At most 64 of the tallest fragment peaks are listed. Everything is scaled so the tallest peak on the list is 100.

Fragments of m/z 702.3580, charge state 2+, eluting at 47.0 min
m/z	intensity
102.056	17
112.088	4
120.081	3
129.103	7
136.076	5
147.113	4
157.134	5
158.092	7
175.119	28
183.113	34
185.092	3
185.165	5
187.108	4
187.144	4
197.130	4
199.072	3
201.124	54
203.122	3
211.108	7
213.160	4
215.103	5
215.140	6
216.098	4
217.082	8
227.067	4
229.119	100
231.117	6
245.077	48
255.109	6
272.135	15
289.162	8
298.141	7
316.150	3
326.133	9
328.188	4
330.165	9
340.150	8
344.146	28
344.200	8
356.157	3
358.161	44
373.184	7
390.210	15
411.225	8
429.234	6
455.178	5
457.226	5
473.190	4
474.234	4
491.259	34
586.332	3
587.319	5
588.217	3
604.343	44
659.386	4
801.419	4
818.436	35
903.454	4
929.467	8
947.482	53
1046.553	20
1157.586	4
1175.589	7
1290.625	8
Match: LDEVEDVLTTNR [0.99]
Calculated mass: 1402.6940 Da
Precursor mass error: +5.3 ppm
Taxon: Drosophila melanogaster
Annotated peaks:
102.056	17	immonium E
112.088	4	immonium R-NH3
120.081	3	unassigned
129.103	7	unassigned
136.076	5	unassigned
147.113	4	unassigned
157.134	5	unassigned
158.092	7	y(1)-NH3
175.119	28	y(1)
183.113	34	unassigned
185.092	3	unassigned
185.165	5	int VL-CO
187.108	4	int DV-CO
187.144	4	int LT-CO
197.130	4	int LT-H2O
199.072	3	unassigned
201.124	54	a(2)
203.122	3	unassigned
211.108	7	b(2)-H2O
213.160	4	int VL
215.103	5	int DV
215.140	6	int LT
216.098	4	int TN
217.082	8	int DE-CO
227.067	4	int DE-H2O
229.119	100	b(2)
231.117	6	unassigned
245.077	48	int DE
255.109	6	unassigned
272.135	15	y(2)-NH3
289.162	8	y(2)
298.141	7	unassigned
316.150	3	unassigned
326.133	9	int DEV-H2O
328.188	4	int DVL
330.165	9	a(3)
340.150	8	b(3)-H2O
344.146	28	int DEV
344.200	8	unassigned
356.157	3	unassigned
358.161	44	b(3)
373.184	7	y(3)-NH3
390.210	15	y(3)
411.225	8	unassigned
429.234	6	a(4)
455.178	5	unassigned
457.226	5	b(4)
473.190	4	int DEVE
474.234	4	y(4)-NH3
491.259	34	y(4)
586.332	3	y(5)-H2O
587.319	5	y(5)-NH3
588.217	3	unassigned
604.343	44	y(5)
659.386	4	unassigned
801.419	4	y(7)-NH3
818.436	35	y(7)
903.454	4	unassigned
929.467	8	y(8)-H2O
947.482	53	y(8)
1046.553	20	y(9)
1157.586	4	y(10)-H2O
1175.589	7	y(10)
1290.625	8	y(11)

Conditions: The sample originates from Drosophila melanogaster. Conditions of this sample: extract: affinity pull-down. The protease used was trypsin. Fragmentation: HCD; instrument: Q Exactive.